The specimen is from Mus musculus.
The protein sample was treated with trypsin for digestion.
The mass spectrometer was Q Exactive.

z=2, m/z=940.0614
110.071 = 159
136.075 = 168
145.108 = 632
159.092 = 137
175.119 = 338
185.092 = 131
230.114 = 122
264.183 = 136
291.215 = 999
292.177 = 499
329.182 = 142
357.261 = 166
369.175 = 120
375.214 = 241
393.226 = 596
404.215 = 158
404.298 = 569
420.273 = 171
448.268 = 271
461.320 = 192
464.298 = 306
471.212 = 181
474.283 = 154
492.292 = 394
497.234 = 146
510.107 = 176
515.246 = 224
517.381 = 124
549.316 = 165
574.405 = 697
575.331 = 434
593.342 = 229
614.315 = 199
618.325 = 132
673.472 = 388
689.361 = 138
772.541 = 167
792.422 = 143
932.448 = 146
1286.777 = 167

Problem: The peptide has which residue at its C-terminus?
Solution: That is lysine (K).

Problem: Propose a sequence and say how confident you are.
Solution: [iTRAQ4plex]-FTVTPSTTQVVGILK[iTRAQ4plex] (confidence 99%)

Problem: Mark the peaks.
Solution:
y1	291.215
y2	404.298
y3	517.381
y4	574.405
y5	673.472
y6	772.541
y11	1286.777
b1	292.177
b2	393.226
b3	492.292
b4	593.342
b2-H2O	375.214
b3-H2O	474.283
b4-H2O	575.331
a1	264.183
a3	464.298
internal PS	185.092
internal TQ	230.114
internal TQV	329.182
internal PSTTQ	515.246
internal PSTTQV	614.315
intact tag	145.108